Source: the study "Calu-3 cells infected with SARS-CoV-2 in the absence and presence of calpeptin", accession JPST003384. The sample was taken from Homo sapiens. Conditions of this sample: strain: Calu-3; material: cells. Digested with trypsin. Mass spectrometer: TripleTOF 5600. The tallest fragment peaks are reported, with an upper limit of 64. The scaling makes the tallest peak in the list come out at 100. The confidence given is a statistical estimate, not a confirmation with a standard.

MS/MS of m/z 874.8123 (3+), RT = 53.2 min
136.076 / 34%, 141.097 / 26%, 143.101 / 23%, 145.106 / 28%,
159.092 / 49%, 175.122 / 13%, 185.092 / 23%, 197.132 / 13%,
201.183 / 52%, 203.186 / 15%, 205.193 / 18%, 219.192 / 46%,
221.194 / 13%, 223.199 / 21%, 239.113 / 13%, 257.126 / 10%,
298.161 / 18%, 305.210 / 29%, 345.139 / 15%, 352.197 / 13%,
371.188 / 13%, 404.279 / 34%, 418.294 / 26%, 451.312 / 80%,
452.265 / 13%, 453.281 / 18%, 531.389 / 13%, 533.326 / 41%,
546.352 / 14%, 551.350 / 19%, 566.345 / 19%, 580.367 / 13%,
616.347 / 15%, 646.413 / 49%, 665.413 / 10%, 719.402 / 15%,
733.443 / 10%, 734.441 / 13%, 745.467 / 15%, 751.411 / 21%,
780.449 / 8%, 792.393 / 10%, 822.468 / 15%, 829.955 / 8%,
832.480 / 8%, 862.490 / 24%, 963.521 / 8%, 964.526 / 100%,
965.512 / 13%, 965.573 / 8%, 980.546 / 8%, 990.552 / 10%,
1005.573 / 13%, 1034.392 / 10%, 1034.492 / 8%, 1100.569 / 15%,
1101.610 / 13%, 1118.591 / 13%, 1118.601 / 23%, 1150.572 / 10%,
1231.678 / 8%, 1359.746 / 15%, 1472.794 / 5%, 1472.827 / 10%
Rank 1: (itraq8)-VELSEQQLQLWPSDVDK(itraq8)
ID confidence: 99%
Molecular formula: C103[13C]14H188N28[15N]2O37; Theoretical neutral mass: 2621.4162 Da; Explained intensity: 40%; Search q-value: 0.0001; Organism: Homo sapiens; Observed mass: 2621.415 Da; Residues whose order the peaks leave open: P12-S13
Fragment matches:
imm(W) 159.09
internal SEQ 345.14
b1 404.28
y1 451.31
b2 533.33
y2 566.35
b3 646.41
y3 665.41
b4 733.44
y4 780.45
b5 862.49
y6 964.53
b6 990.55
b7-H2O 1100.57
b7 1118.60
b8 1231.68
b9 1359.75
b10 1472.83